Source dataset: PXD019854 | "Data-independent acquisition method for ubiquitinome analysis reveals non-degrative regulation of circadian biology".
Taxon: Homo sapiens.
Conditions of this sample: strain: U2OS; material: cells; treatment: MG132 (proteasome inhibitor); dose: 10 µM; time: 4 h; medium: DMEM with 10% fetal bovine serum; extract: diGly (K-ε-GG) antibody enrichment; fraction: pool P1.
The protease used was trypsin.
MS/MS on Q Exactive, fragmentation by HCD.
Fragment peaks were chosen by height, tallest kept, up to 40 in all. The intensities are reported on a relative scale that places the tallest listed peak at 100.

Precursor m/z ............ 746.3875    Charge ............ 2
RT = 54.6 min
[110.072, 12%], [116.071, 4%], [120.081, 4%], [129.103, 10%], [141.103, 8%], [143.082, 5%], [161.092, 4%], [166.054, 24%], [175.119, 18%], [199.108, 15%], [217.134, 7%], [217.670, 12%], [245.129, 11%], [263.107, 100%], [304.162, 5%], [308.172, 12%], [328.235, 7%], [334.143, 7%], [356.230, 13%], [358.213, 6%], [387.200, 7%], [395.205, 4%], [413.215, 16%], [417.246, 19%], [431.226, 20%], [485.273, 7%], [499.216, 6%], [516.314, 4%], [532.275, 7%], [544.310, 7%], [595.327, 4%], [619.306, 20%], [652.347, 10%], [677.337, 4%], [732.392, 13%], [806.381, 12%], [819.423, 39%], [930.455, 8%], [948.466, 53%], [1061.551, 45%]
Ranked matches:
1) STK(+114.04)LESLSDLER | 0.99
Precursor mass error: +1.9 ppm
Share of listed intensity explained: 53%
Bonds covered: 10 of 11
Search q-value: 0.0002
From protein: Lysine-specific demethylase 5B (KDM5B, Q9UGL1)
Position in protein: 1119-1130
Peak assignments: 161.092 a2, 175.119 y1, 304.162 y2, 328.235 internal K(+114.04)L-CO, 356.230 internal K(+114.04)L, 413.215 b3-H2O, 417.246 y3, 431.226 b3, 485.273 internal K(+114.04)LE, 516.314 a4, 532.275 y4, 544.310 b4, 619.306 y5, 652.347 y10 2+, 732.392 y6, 819.423 y7, 930.455 y8-H2O, 948.466 y8, 1061.551 y9